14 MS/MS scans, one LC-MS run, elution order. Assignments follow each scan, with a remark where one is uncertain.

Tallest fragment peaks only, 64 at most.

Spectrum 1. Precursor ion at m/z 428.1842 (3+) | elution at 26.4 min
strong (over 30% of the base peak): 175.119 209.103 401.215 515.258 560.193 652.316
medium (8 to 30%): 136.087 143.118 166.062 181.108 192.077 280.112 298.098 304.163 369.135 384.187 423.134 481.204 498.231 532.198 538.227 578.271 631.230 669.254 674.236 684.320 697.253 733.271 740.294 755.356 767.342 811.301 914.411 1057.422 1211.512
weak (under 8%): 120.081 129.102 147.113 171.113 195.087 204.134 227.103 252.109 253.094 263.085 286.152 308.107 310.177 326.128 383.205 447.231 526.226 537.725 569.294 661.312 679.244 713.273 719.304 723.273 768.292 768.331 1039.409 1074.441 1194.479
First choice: AHC[+57.0215]FDHNPER
Estimated confidence: 99%
Chemical formula: C53H75N19O17S
Theoretical neutral mass: 1281.5309 Da
Share of listed intensity explained: 65%
Fragment annotation: imm F 120.081, y1 175.119, a2 181.108, b2 209.103, internal PE 227.103, internal HN 252.109, internal DH 253.094, internal C[+57.0215]F-CO 280.112, y2-H2O 286.152, internal HC[+57.0215] 298.098, y2 304.163, internal C[+57.0215]F 308.107, b3 369.135, y3-H2O 383.205, y3-NH3 384.187, y3 401.215, internal C[+57.0215]FD 423.134, y4-NH3 498.231, y4 515.258, y8^2 537.725, internal HC[+57.0215]FD 560.193, b5 631.230, y5 652.316, a6 740.294, y6 767.342, b6 768.292, y7 914.411, y8-NH3 1057.422, y8 1074.441, y9-NH3 1194.479, y9 1211.512

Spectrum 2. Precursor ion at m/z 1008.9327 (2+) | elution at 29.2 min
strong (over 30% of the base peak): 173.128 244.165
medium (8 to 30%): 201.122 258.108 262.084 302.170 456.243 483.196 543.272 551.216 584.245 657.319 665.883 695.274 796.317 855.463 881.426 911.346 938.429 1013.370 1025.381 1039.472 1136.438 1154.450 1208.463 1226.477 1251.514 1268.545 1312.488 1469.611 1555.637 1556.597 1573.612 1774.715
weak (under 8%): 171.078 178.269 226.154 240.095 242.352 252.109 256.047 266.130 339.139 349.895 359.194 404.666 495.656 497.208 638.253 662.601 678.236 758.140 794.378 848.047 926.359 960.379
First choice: TVTC[+57.0215]SAENDTGSHNSPDPK
Estimated confidence: 99%
Chemical formula: C79H125N25O35S
Theoretical neutral mass: 2015.8491 Da
Share of listed intensity explained: 50%
Fragment annotation: a2 173.128, b2 201.122, y2-H2O 226.154, y2 244.165, internal HN 252.109, internal TC[+57.0215] 262.084, b3 302.170, internal SHN 339.139, y3 359.194, y4 456.243, y5 543.272, y6 657.319, y7 794.378, y9 938.429, b9-H2O 960.379, y10 1039.472, b11 1136.438, y12-NH3 1251.514, y12 1268.545, y15 1555.637

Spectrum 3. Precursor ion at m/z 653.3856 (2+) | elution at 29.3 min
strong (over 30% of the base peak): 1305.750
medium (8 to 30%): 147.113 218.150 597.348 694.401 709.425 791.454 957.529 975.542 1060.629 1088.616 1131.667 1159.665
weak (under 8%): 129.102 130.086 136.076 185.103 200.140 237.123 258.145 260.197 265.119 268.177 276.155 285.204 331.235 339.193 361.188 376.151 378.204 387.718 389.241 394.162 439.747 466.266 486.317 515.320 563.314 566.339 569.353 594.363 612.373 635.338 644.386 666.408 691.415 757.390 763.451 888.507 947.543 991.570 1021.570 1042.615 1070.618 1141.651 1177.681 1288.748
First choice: KRPSQPPPSLAK
Estimated confidence: 99%
Chemical formula: C58H100N18O16
Theoretical neutral mass: 1304.7565 Da
Share of listed intensity explained: 65%
Fragment annotation: y1-H2O 129.102, y1-NH3 130.086, y1 147.113, y2-H2O 200.140, y2 218.150, b2-NH3 268.177, b2 285.204, y3 331.235, b6-NH3^2 339.193, b7-NH3^2 387.718, internal PPSLA 466.266, y5 515.320, a5 569.353, y6-H2O 594.363, b5 597.348, y6 612.373, precursor-H2O^2 644.386, a6 666.408, y7-H2O 691.415, b6 694.401, y7 709.425, b7 791.454, b8 888.507, a9 947.543, b9-H2O 957.529, b9 975.542, y10 1021.570, a10 1060.629, b10-H2O 1070.618, b10 1088.616, a11 1131.667, b11-H2O 1141.651, b11 1159.665, y11 1177.681

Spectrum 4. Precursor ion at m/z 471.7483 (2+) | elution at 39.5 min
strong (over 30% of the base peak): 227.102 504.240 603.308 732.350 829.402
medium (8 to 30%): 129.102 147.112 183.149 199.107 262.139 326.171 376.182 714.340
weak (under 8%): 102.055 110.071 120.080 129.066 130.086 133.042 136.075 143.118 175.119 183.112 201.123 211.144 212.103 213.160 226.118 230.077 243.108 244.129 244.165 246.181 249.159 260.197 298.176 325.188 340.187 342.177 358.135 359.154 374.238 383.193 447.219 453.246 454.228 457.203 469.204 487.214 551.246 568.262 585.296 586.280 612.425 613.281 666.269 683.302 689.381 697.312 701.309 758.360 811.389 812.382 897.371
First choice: LPEVGANDK
Estimated confidence: 99%
Chemical formula: C40H67N11O15
Theoretical neutral mass: 941.4818 Da
Share of listed intensity explained: 83%
Fragment annotation: imm E 102.055, internal GA 129.066, y1-H2O 129.102, y1-NH3 130.086, y1 147.112, a2 183.149, internal PE-CO 199.107, b2 211.144, internal PE 227.102, internal ND 230.077, internal GAN 243.108, y2-H2O 244.129, y2 262.139, internal PEV 326.171, b3 340.187, internal VGAN 342.177, internal GAND 358.135, y3-NH3 359.154, y3 376.182, internal PEVG 383.193, y4 447.219, internal PEVGA 454.228, y5-NH3 487.214, y5 504.240, y6-H2O 585.296, y6-NH3 586.280, y6 603.308, y7-H2O 714.340, y7 732.350, y8-H2O 811.389, y8-NH3 812.382, y8 829.402

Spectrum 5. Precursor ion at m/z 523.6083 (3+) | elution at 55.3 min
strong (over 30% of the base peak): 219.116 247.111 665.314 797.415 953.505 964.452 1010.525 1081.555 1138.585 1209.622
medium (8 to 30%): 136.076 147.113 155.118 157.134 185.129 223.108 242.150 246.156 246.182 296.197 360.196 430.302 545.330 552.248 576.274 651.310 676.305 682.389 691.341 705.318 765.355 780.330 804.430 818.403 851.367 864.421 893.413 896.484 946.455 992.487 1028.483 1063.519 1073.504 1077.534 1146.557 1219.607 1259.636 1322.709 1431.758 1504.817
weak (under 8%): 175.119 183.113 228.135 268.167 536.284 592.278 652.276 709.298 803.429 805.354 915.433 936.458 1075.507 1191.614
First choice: M[+15.9949]VLAGAGGVDHDALVK
Estimated confidence: 99%
Chemical formula: C67H113N19O22S
Theoretical neutral mass: 1567.8028 Da
Share of listed intensity explained: 55%
Fragment annotation: y1 147.113, internal LA-CO 157.134, b2-CH4SO 183.113, internal LA 185.129, a2 219.116, internal LAG 242.150, y2 246.182, b2 247.111, b3-CH4SO 296.197, b3 360.196, y4 430.302, y5 545.330, y6 682.389, y7 797.415, y8 896.484, y9 953.505, y10 1010.525, y11 1081.555, y12 1138.585, b13-CH4SO 1146.557, y13-H2O 1191.614, y13 1209.622, b14-CH4SO 1259.636, y14 1322.709

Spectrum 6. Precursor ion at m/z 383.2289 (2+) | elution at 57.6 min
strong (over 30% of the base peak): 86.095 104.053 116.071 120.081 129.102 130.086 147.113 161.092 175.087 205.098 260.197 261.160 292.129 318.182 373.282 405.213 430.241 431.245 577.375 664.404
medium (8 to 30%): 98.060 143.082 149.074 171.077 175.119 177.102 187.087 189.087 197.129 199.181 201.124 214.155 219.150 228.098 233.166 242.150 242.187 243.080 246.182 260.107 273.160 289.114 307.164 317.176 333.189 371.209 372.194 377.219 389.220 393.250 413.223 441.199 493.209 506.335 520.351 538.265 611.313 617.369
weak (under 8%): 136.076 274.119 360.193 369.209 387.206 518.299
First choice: TSGFLLK
Estimated confidence: 99%
Chemical formula: C36H60N8O10
Theoretical neutral mass: 764.4432 Da
Share of listed intensity explained: 53%
Fragment annotation: imm L/I 86.095, imm F 120.081, y1-H2O 129.102, y1-NH3 130.086, y1 147.113, a2 161.092, b2-H2O 171.077, b2 189.087, b3-H2O 228.098, y2-H2O 242.187, y2 260.197, internal SGF-H2O 274.119, internal SGF 292.129, internal GFL 318.182, y3 373.282, internal SGFL 405.213, y4 520.351, y5 577.375, y6 664.404

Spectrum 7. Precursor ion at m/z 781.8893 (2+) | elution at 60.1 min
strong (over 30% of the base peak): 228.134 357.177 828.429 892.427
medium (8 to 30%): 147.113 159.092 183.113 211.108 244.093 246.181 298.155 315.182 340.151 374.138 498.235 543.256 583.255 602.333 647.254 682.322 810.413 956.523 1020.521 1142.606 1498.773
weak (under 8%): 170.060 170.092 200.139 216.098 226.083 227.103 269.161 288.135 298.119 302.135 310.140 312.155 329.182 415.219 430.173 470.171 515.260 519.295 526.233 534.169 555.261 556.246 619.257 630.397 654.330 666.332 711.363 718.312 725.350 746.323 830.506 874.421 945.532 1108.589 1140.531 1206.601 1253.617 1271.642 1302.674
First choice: LNEWKPEM[+15.9949]C[+57.0215]LVK
Estimated confidence: 99%
Chemical formula: C69H111N17O20S2
Theoretical neutral mass: 1561.7633 Da
Share of listed intensity explained: 67%
Fragment annotation: y1 147.113, imm W 159.092, a2 200.139, b2-NH3 211.108, b2 228.134, y2 246.181, a3 329.182, b3-NH3 340.151, b3 357.177, internal PEM[+15.9949] 374.138, internal NEW 430.173, a4 515.260, y4 519.295, b4-NH3 526.233, internal PEM[+15.9949]C[+57.0215] 534.169, b4 543.256, y5-CH4SO 602.333, internal PEM[+15.9949]C[+57.0215]L 647.254, b5-NH3 654.330, y5 666.332, y11^2 725.350, internal PEM[+15.9949]C[+57.0215]LV 746.323, y7-CH4SO 828.429, y7-H2O 874.421, y7 892.427, y8-CH4SO 956.523, y8 1020.521, y9-CH4SO 1142.606, y9 1206.601, y10-CH4SO 1271.642

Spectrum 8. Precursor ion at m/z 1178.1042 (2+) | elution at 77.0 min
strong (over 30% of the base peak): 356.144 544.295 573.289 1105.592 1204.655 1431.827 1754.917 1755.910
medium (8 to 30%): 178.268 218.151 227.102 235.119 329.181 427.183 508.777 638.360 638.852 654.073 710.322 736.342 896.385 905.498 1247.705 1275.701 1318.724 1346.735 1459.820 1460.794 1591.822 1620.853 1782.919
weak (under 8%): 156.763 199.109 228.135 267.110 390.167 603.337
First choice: RIIYTGTGATAVAAIC[+57.0215]YPEEAK
Estimated confidence: 90%
Chemical formula: C104H167N27O33S
Theoretical neutral mass: 2354.1940 Da
Share of listed intensity explained: 81%
Fragment annotation: internal PE-CO 199.109, y2 218.151, internal PE 227.102, y3-H2O 329.181, internal PEE 356.144, internal YPE 390.167, internal PEEA 427.183, b11-H2O^2 544.295, y5 573.289, b13^2 638.360, y6 736.342, y7 896.385, b11 1105.592, b12 1204.655, a13 1247.705, b13 1275.701, b14 1346.735, a15 1431.827, b15 1459.820, a17 1754.917, a17+i 1755.910, b17 1782.919

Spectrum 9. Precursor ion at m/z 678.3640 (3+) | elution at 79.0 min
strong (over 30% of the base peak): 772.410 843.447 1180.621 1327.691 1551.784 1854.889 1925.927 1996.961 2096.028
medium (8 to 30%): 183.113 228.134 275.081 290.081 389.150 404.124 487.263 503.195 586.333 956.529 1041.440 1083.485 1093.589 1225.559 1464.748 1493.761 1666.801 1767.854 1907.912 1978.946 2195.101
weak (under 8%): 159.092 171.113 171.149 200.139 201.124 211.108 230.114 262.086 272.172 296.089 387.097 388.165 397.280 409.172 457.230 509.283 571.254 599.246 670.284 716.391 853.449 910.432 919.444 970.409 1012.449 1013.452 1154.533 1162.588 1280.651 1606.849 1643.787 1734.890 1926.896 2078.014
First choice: GAVAGALGGVEGQIHGAVDGAVK
Estimated confidence: 90%
Chemical formula: C87H145N27O29
Theoretical neutral mass: 2032.0702 Da
Share of listed intensity explained: 11%
Fragment annotation: a3 200.139, b3 228.134, y8 716.391, y9 853.449, b14 1180.621, y13 1280.651, y16 1493.761, y17 1606.849, y19 1734.890

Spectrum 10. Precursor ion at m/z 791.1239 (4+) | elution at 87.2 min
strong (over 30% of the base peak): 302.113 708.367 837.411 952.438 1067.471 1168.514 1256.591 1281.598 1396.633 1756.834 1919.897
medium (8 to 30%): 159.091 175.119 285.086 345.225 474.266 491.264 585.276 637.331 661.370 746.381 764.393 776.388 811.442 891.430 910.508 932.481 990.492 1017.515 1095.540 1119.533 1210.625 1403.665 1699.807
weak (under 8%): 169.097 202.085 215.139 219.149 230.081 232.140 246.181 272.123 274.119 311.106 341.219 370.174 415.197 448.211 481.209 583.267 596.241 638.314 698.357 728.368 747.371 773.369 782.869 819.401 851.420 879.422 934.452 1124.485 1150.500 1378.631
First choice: KNSVFSTPAYM[+15.9949]YGPAQFHEVDDGIGGMVK
Estimated confidence: 99%
Chemical formula: C141H209N35O44S2
Theoretical neutral mass: 3160.4634 Da
Share of listed intensity explained: 27%
Fragment annotation: y2 246.181, y5 491.264, y7 661.370, b7-H2O 746.381, b7-NH3 747.371, b7 764.393, y9 891.430, b9 932.481, y10 990.492, b10 1095.540, y11 1119.533, y12 1256.591, y13 1403.665, y16 1699.807, y17 1756.834, y18 1919.897

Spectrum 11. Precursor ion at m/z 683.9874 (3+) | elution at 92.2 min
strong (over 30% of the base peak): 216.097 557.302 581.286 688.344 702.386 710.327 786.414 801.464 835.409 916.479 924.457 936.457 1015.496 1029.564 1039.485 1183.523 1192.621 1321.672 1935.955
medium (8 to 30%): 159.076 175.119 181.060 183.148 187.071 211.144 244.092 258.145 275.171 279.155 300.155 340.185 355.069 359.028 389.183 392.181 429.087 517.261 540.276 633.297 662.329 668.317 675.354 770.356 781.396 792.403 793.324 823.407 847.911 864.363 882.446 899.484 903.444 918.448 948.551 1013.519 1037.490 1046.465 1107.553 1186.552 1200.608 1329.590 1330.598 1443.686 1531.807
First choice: SQYDILFHFEHGWDQK
Estimated confidence: 90%
Chemical formula: C96H128N24O27
Theoretical neutral mass: 2048.9381 Da
Share of listed intensity explained: 13%
Fragment annotation: b2 216.097, y2-NH3 258.145, y2 275.171, y5 633.297, y6 770.356, y8 1046.465, y9 1183.523, y10 1330.598, y11 1443.686
Likely also present: M[+15.9949]LQQM[+15.9949]EAFDTLEMQFR (3+, m/z 683.97): y1 175.119, b3 389.183, y4 581.286, y5 710.327, b6 793.324, y6 823.407, y7 924.457, y8 1039.485, y9 1186.552

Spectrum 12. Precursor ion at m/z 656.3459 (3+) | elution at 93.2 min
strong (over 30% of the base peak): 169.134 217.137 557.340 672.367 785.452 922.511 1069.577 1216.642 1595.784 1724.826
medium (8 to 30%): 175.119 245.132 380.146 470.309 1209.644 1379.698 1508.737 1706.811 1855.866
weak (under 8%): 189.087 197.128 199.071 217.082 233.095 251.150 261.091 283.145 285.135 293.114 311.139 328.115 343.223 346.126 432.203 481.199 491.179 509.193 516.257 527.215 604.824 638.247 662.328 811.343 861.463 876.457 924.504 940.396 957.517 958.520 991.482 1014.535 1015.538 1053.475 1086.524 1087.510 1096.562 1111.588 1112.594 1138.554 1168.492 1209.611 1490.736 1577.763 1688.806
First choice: GLTSLTGEPPGPGFGVRPDL
Estimated confidence: 60%
Fragment annotation: y12^2 604.824, y9 957.517, y10 1014.535, y11 1111.588
Likely also present: LMESEYFFHLDSPVVR (3+, m/z 656.99): y1 175.119, b2 245.132, y4 470.309, y5 557.340, y6 672.367, y7 785.452, y8 922.511, y9 1069.577, y10 1216.642, y13 1595.784, y14 1724.826, y15 1855.866

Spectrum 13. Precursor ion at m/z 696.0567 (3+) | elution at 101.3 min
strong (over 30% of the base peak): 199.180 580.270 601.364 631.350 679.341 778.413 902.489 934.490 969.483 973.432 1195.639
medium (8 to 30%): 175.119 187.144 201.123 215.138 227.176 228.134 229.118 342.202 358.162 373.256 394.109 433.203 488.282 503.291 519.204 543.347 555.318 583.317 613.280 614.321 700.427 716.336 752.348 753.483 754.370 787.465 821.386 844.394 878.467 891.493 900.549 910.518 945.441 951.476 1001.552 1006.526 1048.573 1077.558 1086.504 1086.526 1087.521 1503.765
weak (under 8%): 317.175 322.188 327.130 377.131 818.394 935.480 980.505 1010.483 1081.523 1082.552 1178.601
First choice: LIDLKPTEVADLFQTVQR
Estimated confidence: 99%
Chemical formula: C94H156N24O29
Theoretical neutral mass: 2085.1470 Da
Share of listed intensity explained: 36%
Fragment annotation: y1 175.119, a2 199.180, b2 227.176, b3 342.202, y4 503.291, internal PTEVAD 613.280, y5-NH3 614.321, y5 631.350, y6 778.413, y7 891.493, b8 910.518, y8 1006.526, y9 1077.558, b11-NH3 1178.601, b11 1195.639, y13 1503.765
Likely also present: GMALNLEPDNVGVVVFGNDK (3+, m/z 696.69): y4 433.203, y5 580.270, y6 679.341, y9 934.490

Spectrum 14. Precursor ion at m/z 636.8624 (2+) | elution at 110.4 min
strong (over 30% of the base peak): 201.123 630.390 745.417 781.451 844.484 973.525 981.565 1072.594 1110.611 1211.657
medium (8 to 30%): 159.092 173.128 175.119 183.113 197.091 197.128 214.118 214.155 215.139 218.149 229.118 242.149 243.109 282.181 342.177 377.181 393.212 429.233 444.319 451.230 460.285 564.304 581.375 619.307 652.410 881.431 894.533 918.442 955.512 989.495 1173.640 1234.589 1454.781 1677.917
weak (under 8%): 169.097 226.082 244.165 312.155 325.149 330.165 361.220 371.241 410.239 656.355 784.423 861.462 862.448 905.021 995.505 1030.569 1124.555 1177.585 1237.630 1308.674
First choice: VTVEVDGIVSVR
Estimated confidence: 99%
Chemical formula: C55H97N15O19
Theoretical neutral mass: 1271.7085 Da
Share of listed intensity explained: 46%
Fragment annotation: a2 173.128, y1 175.119, b2-H2O 183.113, b2 201.123, internal VE 229.118, b3-H2O 282.181, internal TVE-H2O 312.155, internal TVE 330.165, y3 361.220, b4 429.233, y4 460.285, y6 630.390, y7 745.417, y8 844.484, y9-H2O 955.512, y9 973.525, y10 1072.594, y11 1173.640
Likely also present: VNQIGSVTESIEAHLLAK (3+, m/z 637.02): b2 214.118, y2 218.149, b3 342.177, y4 444.319, y5 581.375, y6 652.410, y7 781.451, y8 894.533, y9 981.565, y10 1110.611, y11 1211.657, y14 1454.781

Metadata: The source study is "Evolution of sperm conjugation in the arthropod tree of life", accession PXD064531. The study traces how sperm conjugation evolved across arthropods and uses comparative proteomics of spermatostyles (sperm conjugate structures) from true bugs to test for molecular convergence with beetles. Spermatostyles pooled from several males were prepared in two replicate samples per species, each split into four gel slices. Recorded for this sample: organism: Cuerna striata; material: spermatostyles (pooled from several males); extract: SDS-PAGE gel slice, in-gel tryptic digest; fraction: gel slice 4. The enzyme used for digestion was trypsin. Recorded on Orbitrap Fusion Lumos.